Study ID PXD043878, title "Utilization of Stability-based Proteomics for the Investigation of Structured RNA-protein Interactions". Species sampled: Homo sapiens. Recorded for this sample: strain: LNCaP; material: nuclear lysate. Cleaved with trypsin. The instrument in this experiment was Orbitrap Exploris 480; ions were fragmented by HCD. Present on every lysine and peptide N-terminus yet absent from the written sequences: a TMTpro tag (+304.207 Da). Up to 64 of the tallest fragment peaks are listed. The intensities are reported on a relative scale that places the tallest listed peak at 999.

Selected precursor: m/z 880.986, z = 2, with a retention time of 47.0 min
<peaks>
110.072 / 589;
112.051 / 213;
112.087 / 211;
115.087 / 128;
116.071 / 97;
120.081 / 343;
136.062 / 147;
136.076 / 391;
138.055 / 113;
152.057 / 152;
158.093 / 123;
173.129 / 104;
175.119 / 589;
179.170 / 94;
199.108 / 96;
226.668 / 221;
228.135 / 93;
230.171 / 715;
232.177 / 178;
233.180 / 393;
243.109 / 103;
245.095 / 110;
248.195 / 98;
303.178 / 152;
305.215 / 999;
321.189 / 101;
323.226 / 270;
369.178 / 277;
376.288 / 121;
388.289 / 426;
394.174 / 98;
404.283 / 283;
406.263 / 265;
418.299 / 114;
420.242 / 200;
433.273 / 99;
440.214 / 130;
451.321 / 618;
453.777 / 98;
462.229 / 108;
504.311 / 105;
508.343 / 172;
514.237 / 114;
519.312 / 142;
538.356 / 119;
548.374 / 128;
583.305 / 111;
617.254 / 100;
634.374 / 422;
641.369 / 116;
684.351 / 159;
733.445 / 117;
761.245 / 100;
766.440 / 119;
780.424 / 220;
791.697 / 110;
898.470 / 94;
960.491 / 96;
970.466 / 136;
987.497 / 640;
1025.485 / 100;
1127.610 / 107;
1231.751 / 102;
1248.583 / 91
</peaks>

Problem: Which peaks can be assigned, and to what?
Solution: 451.321: y1 | 508.343: y2 | 766.440: y5 | 1127.610: y8 | 406.263: b1 | 634.374: b3 | 733.445: b4 | 120.081: imm(F) | 305.215: cleaved tag

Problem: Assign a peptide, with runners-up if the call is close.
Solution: TIDVFDGNSGK
Conf.: very strong, 99%
Other possibilities: n/a